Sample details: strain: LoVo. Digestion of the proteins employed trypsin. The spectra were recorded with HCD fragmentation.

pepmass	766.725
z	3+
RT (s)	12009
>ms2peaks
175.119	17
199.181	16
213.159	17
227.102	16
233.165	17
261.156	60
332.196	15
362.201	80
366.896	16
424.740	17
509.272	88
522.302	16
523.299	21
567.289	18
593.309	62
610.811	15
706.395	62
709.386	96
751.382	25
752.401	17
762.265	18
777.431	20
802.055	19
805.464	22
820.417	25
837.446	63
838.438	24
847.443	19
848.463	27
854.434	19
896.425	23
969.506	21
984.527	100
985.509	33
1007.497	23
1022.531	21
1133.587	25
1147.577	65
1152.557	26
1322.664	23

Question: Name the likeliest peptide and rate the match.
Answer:
* (carb)-AHKNVLAASSEYFQSLFTNK (99%)

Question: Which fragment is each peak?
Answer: {"int(VL)": 213.159, "y2+": 261.156, "y3+": 362.201, "b8++": 424.740, "y4+": 509.272, "b11-H2O++": 567.289, "b5+": 593.309, "b6+": 706.395, "y6+": 709.386, "b7+": 777.431, "y7-NH3+": 820.417, "y7+": 837.446, "b8+": 848.463, "y8+": 984.527, "b10+": 1022.531, "b11-H2O+": 1133.587, "y9+": 1147.577}

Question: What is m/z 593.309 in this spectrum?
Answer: m/z 593.309 is labelled b5+, which refers to the first 5 residues (AHKNV), charge 1+.

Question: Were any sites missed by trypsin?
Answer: 1 (after K3).

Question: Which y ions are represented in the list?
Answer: y2, y3, y4, y6, y7, y8 and y9.

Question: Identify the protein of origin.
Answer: Zinc finger and BTB domain-containing protein 21 (ZBTB21, Q9ULJ3), residues 43 to 62.